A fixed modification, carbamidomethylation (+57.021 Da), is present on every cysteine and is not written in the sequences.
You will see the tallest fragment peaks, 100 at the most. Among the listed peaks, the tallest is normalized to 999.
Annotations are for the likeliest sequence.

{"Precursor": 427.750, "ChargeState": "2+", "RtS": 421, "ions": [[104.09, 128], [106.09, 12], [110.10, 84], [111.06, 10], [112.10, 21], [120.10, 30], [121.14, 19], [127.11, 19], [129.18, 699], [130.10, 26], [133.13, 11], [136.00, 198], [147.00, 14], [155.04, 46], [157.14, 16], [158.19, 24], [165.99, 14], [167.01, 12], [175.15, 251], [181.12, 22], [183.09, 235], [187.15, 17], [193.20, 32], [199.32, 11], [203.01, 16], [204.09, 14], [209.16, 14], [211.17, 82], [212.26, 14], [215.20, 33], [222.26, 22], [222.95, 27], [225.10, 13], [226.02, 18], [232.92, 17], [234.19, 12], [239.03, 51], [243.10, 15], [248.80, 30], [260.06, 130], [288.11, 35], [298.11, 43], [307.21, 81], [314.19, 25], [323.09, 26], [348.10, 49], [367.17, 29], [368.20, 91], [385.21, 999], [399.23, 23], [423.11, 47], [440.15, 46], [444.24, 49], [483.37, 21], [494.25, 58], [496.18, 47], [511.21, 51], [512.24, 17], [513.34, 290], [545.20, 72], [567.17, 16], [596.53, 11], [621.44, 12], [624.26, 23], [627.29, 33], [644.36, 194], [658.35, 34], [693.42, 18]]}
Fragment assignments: y1 (175.15), y2 (288.11), y3 (385.21), y4 (513.34), y5 (644.36), b1 (112.10), b2 (211.17), y3-18 (367.17), y3-17 (368.20), y5-17 (627.29), b2-18 (193.20), a2 (183.09), a3 (314.19), imm M (104.09)
Candidates:
1) [Gln->pyro-Glu]-QVMKPLR | 99%
Chemical formula: C38H67N11O9S; Matched intensity: 50%; Cleavages seen: 6 of 6; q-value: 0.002; Measured neutral mass: 853.485 Da; Stretches of unproven order: none

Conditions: The enzyme used for digestion was trypsin. Measured on Orbitrap Fusion Lumos. Fragment m/z values are accurate only to about 0.5.